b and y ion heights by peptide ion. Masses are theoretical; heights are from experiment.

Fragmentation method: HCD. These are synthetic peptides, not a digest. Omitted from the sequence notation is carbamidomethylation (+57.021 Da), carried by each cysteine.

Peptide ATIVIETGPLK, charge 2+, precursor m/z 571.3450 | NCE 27
MZ=147.11; intensity=4; assignment=y1
MZ=173.09; intensity=13; assignment=b2
MZ=286.18; intensity=17; assignment=b3
MZ=357.25; intensity=12; assignment=y3
MZ=385.24; intensity=24; assignment=b4
MZ=414.27; intensity=8; assignment=y4
MZ=485.30; intensity=14; assignment=y9^2+
MZ=498.33; intensity=3; assignment=b5
MZ=515.32; intensity=14; assignment=y5
MZ=644.36; intensity=35; assignment=y6
MZ=757.45; intensity=100; assignment=y7
MZ=785.44; intensity=3; assignment=b8
MZ=856.51; intensity=92; assignment=y8
MZ=969.60; intensity=32; assignment=y9

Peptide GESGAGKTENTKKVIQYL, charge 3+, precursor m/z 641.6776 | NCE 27
MZ=132.10; intensity=24; assignment=y1
MZ=187.07; intensity=82; assignment=b2
MZ=274.10; intensity=13; assignment=b3
MZ=295.17; intensity=73; assignment=y2
MZ=402.16; intensity=6; assignment=b5
MZ=423.22; intensity=4; assignment=y3
MZ=553.83; intensity=5; assignment=y9^2+
MZ=587.28; intensity=4; assignment=b7
MZ=644.83; intensity=8; assignment=b13^2+
MZ=668.88; intensity=5; assignment=y11^2+
MZ=694.36; intensity=14; assignment=b14^2+
MZ=732.92; intensity=3; assignment=y12^2+
MZ=750.90; intensity=32; assignment=b15^2+
MZ=761.44; intensity=27; assignment=y13^2+
MZ=763.47; intensity=5; assignment=y6
MZ=796.95; intensity=15; assignment=y14^2+
MZ=814.93; intensity=77; assignment=b16^2+
MZ=825.46; intensity=35; assignment=y15^2+
MZ=868.98; intensity=100; assignment=y16^2+
MZ=891.57; intensity=5; assignment=y7
MZ=896.47; intensity=27; assignment=b17^2+

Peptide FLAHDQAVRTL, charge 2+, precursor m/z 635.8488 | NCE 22
MZ=261.16; intensity=14; assignment=b2
MZ=332.20; intensity=7; assignment=b3
MZ=389.25; intensity=20; assignment=y3
MZ=469.26; intensity=16; assignment=b4
MZ=470.25; intensity=62; assignment=y8^2+
MZ=488.32; intensity=7; assignment=y4
MZ=505.77; intensity=100; assignment=y9^2+
MZ=519.78; intensity=27; assignment=b9^2+
MZ=559.36; intensity=5; assignment=y5
MZ=562.31; intensity=11; assignment=y10^2+
MZ=570.30; intensity=28; assignment=b10^2+
MZ=584.28; intensity=18; assignment=b5
MZ=687.41; intensity=28; assignment=y6
MZ=712.34; intensity=4; assignment=b6
MZ=783.38; intensity=9; assignment=b7
MZ=802.44; intensity=39; assignment=y7
MZ=882.45; intensity=18; assignment=b8
MZ=939.50; intensity=20; assignment=y8
MZ=1010.54; intensity=26; assignment=y9

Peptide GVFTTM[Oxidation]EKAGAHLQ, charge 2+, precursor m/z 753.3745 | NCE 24
MZ=147.08; intensity=9; assignment=y1
MZ=157.10; intensity=7; assignment=b2
MZ=260.16; intensity=21; assignment=y2
MZ=304.17; intensity=14; assignment=b3
MZ=397.22; intensity=21; assignment=y3
MZ=405.21; intensity=11; assignment=b4
MZ=468.26; intensity=6; assignment=y4
MZ=500.75; intensity=2; assignment=y9^2+
MZ=506.26; intensity=2; assignment=b5
MZ=525.28; intensity=14; assignment=y5
MZ=551.27; intensity=14; assignment=y10^2+
MZ=596.32; intensity=20; assignment=y6
MZ=601.80; intensity=43; assignment=y11^2+
MZ=623.80; intensity=89; assignment=b12^2+
MZ=653.30; intensity=3; assignment=b6
MZ=675.33; intensity=81; assignment=y12^2+
MZ=680.34; intensity=100; assignment=b13^2+
MZ=724.41; intensity=20; assignment=y7
MZ=724.86; intensity=3; assignment=y13^2+
MZ=782.34; intensity=5; assignment=b7
MZ=853.45; intensity=14; assignment=y8
MZ=910.43; intensity=3; assignment=b8
MZ=981.47; intensity=9; assignment=b9
MZ=1000.49; intensity=18; assignment=y9
MZ=1038.49; intensity=4; assignment=b10
MZ=1101.54; intensity=20; assignment=y10
MZ=1109.53; intensity=15; assignment=b11
MZ=1202.58; intensity=15; assignment=y11
MZ=1246.59; intensity=13; assignment=b12
MZ=1349.65; intensity=4; assignment=y12

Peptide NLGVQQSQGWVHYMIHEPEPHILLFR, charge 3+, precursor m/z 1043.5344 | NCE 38
MZ=175.12; intensity=23; assignment=y1
MZ=228.13; intensity=100; assignment=b2
MZ=285.16; intensity=59; assignment=b3
MZ=322.19; intensity=7; assignment=y2
MZ=384.22; intensity=9; assignment=b4
MZ=399.75; intensity=5; assignment=y6^2+
MZ=435.27; intensity=6; assignment=y3
MZ=448.28; intensity=12; assignment=y7^2+
MZ=548.36; intensity=17; assignment=y4
MZ=661.44; intensity=10; assignment=y5
MZ=694.38; intensity=5; assignment=y11^2+
MZ=895.55; intensity=53; assignment=y7
MZ=966.50; intensity=12; assignment=y15^2+
MZ=1121.65; intensity=87; assignment=y9
MZ=1250.69; intensity=23; assignment=y10
MZ=1387.75; intensity=29; assignment=y11
MZ=1500.83; intensity=14; assignment=y12
MZ=1631.87; intensity=12; assignment=y13
MZ=1794.94; intensity=8; assignment=y14

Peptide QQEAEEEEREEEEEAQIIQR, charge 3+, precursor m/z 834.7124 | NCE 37
MZ=175.12; intensity=100; assignment=y1
MZ=257.12; intensity=34; assignment=b2
MZ=303.18; intensity=31; assignment=y2
MZ=416.26; intensity=42; assignment=y3
MZ=529.35; intensity=38; assignment=y4
MZ=657.40; intensity=39; assignment=y5
MZ=728.44; intensity=33; assignment=y6
MZ=765.38; intensity=28; assignment=y12^2+
MZ=829.90; intensity=73; assignment=y13^2+
MZ=857.48; intensity=38; assignment=y7
MZ=894.42; intensity=52; assignment=y14^2+
MZ=958.95; intensity=55; assignment=y15^2+
MZ=986.53; intensity=53; assignment=y8
MZ=1023.47; intensity=54; assignment=y16^2+
MZ=1058.99; intensity=62; assignment=y17^2+
MZ=1123.51; intensity=90; assignment=y18^2+